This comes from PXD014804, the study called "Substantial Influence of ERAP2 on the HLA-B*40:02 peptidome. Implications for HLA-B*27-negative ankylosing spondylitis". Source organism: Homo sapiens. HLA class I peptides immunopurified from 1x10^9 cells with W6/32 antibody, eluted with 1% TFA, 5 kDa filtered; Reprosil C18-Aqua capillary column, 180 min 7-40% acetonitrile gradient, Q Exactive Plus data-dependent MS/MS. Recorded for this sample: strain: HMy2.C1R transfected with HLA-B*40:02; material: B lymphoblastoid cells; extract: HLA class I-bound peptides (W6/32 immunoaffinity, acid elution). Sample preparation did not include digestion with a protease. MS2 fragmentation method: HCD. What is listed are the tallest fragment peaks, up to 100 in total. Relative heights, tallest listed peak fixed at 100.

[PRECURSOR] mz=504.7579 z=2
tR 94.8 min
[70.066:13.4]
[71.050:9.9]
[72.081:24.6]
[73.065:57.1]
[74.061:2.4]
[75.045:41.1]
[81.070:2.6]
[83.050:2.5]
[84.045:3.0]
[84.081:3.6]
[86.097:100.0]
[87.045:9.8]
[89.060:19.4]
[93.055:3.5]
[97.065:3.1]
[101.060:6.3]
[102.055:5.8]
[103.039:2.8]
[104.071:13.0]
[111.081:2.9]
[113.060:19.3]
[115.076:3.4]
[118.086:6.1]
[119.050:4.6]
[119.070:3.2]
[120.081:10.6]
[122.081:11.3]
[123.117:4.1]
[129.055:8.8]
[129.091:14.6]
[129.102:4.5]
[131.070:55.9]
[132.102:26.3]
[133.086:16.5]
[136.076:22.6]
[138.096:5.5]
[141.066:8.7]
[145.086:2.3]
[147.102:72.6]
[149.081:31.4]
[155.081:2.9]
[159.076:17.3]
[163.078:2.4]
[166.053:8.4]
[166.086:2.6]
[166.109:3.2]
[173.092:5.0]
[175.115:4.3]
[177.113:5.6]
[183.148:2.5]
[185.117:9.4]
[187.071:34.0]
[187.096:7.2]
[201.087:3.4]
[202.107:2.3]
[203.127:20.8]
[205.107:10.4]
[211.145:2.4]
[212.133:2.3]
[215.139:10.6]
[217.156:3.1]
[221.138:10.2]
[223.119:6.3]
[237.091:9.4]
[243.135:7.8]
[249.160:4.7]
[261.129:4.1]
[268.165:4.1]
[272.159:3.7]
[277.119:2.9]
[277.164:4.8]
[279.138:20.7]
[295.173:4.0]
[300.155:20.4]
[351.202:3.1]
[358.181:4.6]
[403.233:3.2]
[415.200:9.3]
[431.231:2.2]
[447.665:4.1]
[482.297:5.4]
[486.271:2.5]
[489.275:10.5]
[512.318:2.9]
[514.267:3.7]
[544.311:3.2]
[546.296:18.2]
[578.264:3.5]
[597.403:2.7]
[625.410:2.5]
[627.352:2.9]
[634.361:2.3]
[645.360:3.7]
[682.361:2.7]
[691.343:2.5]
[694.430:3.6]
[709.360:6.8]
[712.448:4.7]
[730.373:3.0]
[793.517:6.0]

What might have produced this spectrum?
- GELYGPLM[Oxidation]L | very high

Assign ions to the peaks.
{"imm P": 70.066, "imm E-H2O": 84.045, "imm L/I": 86.097, "imm E": 102.055, "y1": 132.102, "imm Y": 136.076, "a2": 159.076, "b2": 187.071, "y2-CH4SO": 215.139, "int GPL": 268.165, "a3": 272.159, "y2": 279.138, "b3": 300.155, "int PLM[Oxidation]": 358.181, "int GPLM[Oxidation]": 415.200, "int LYGP": 431.231, "y5-CH4SO": 482.297, "y4": 489.275, "y5": 546.296, "y6-CH4SO": 645.360, "y6": 709.360, "b7": 730.373}

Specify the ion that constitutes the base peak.
At m/z 86.097: imm L/I, corresponding to the immonium ion of leucine or isoleucine.